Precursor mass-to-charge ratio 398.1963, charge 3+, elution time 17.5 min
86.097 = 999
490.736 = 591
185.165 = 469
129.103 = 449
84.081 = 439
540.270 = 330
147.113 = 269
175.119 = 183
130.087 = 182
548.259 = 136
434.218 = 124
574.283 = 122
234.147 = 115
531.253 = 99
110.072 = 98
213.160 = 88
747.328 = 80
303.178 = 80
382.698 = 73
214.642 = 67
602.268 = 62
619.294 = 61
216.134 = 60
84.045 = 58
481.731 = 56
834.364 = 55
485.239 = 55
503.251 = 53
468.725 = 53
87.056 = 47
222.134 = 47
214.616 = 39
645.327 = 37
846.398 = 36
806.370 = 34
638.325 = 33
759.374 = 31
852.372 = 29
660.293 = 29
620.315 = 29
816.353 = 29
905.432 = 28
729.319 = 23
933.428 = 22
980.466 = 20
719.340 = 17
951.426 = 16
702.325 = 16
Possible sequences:
1. KGETSAANMQR	0.99
Calculated monoisotopic mass: 1191.5666 Da
Precursor error: +0.4 ppm
Share of listed intensity explained: 25%
Backbone bonds with an ion: 6 of 10
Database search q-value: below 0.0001
Protein: DNA ligase (Lig1, Q3U4X8)
Taxon: Mus musculus
Order taken from the database: K1-S5
Fragment matches: 84.045 [imm E-H2O]; 84.081 [imm K-NH3]; 87.056 [imm N]; 175.119 [y1]; 303.178 [y2]; 434.218 [y3]; 485.239 [b5-H2O]; 503.251 [b5]; 548.259 [y4]; 574.283 [b6]; 602.268 [y5-NH3]; 619.294 [y5]; 645.327 [b7]; 759.374 [b8]

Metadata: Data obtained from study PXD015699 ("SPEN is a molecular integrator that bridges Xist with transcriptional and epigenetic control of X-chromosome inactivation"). The sample under study is from Mus musculus. Recorded for this sample: material: nuclear extract; extract: GFP-trap immunoprecipitate. The digesting enzyme was trypsin. For these measurements the instrument was Q Exactive HF-X and fragmentation was done by HCD.